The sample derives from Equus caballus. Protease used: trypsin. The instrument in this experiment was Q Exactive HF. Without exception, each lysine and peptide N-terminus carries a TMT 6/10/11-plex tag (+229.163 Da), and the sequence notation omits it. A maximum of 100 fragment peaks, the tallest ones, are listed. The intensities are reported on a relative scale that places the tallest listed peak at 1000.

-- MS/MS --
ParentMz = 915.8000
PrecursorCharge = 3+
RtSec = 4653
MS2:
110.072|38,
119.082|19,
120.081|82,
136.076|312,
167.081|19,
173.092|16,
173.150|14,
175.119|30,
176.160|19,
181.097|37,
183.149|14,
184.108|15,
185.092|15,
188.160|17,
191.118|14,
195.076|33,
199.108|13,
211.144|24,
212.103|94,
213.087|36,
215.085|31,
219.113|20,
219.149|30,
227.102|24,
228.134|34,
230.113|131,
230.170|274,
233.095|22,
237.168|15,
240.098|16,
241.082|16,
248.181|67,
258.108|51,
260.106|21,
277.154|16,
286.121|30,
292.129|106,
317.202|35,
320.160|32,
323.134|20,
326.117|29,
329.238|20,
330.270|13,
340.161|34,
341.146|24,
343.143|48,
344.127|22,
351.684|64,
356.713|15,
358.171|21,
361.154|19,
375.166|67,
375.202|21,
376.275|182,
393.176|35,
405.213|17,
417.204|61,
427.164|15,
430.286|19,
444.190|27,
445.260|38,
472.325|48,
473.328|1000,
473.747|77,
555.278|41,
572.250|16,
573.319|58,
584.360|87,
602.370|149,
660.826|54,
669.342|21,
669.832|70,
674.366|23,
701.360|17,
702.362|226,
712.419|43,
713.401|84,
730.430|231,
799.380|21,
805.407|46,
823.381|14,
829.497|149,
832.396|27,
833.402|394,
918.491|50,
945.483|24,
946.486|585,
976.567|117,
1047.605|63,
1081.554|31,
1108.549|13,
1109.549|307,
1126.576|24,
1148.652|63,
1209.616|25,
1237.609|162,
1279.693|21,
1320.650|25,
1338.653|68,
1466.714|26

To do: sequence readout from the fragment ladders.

Converting the precursor at m/z 915.8000 (3+) to neutral mass gives 2744.378 Da.

With water plus a proton (19.018) as the starting point, the y ladder from the C-terminus reads:
y1 376.275: +357.257 = K(+229.16)
y2 473.328: +97.053 = P
y3 602.370: +129.042 = E
y4 730.430: +128.060 = Q
y5 829.497: +99.067 = V
y6 976.567: +147.070 = F
y7 1047.605: +71.038 = A
y8 1148.652: +101.047 = T
y9 1279.693: +131.041 = M
Taking the last y ion from MH+ leaves 1465.69 = unidentified residues

Reading the b ions from the N-terminus, with a proton (1.007) as the start:
b1 317.202: +316.195 = S with the terminal +229.16
b2 445.260: +128.058 = Q
b3 573.319: +128.059 = Q
b4 702.362: +129.043 = E
b5 833.402: +131.040 = M
b6 946.486: +113.084 = L/I
b7 1109.549: +163.063 = Y
b8 1237.609: +128.060 = Q
b9 1338.653: +101.044 = T
b10 1466.714: +128.061 = Q

This spectrum was matched to SQQEMLYQTQMTAFVQEPK, which has a computed mass of 2744.392 Da. The steps do not tell L from I, so the letters chosen there are not shown by the ladders.

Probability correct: 99%
Fragment matches:
mz,ion
120.081,Imm-F
136.076,Imm-Y
173.092,int(TA)
191.118,int(AF-CO)
199.108,int(EP-CO)
212.103,int(QT-H2O)
215.085,int(MT-H2O)
219.113,int(AF)
227.102,int(EP)
228.134,int(VQ)
230.113,int(QT)
230.170,whole tag
233.095,int(MT)
237.168,y2 2+
240.098,int(QE-H2O)
258.108,int(QE)
260.106,int(QM)
277.154,int(LY)
292.129,int(YQ)
317.202,b1
320.160,int(TAF)
340.161,int(QTQ-H2O)
343.143,int(TQM-H2O)
356.713,y4-H2O 2+
358.171,int(QTQ)
361.154,int(TQM)
375.166,int(YQT-H2O)
375.202,int(FVQ)
376.275,y1
393.176,int(YQT)
405.213,int(LYQ)
445.260,b2
473.328,y2
573.319,b3
584.360,y3-H2O
602.370,y3
674.366,a4
702.362,b4
712.419,y4-H2O
713.401,y4-NH3
730.430,y4
805.407,a5
829.497,y5
833.402,b5
918.491,a6
946.486,b6
976.567,y6
1047.605,y7
1081.554,a7
1109.549,b7
1148.652,y8
1209.616,a8
1237.609,b8
1279.693,y9
1320.650,b9-H2O
1338.653,b9
1466.714,b10